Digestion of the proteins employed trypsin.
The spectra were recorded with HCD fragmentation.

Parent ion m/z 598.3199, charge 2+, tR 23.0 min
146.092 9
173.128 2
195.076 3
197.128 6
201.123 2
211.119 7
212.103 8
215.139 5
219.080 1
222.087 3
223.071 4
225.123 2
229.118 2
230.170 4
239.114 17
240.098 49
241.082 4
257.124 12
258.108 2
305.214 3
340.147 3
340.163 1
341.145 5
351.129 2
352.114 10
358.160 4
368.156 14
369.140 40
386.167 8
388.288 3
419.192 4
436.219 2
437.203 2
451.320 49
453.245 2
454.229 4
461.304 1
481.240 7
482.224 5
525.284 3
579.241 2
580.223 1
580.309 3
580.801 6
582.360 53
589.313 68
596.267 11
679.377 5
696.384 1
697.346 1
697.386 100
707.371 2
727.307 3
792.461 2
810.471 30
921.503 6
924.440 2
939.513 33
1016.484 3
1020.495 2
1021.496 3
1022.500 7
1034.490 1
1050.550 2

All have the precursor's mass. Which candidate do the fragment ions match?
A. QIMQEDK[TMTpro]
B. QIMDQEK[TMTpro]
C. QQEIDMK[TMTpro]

The answer is QQEIDMK[TMTpro], option C. Totals of matched b and y ions: 1 for A, 1 for B and 7 for C.

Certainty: secure, 99%
Assignments:
- internal ID-CO, 201.123
- internal ID, 229.118
- b2-H2O, 239.114
- b2-NH3, 240.098
- b2, 257.124
- internal QE, 258.108
- whole tag, 305.214
- internal EID-H2O, 340.147
- internal EID, 358.160
- b3-H2O, 368.156
- b3-NH3, 369.140
- b3, 386.167
- y1, 451.320
- b4-H2O, 481.240
- b4-NH3, 482.224
- y6-H2O^2, 525.284
- y2, 582.360
- parent-H2O^2, 589.313
- b5-H2O, 596.267
- y3-H2O, 679.377
- y3, 697.386
- b6-H2O, 727.307
- y4-H2O, 792.461
- y4, 810.471
- y5-H2O, 921.503
- y5, 939.513
- y6-NH3, 1050.550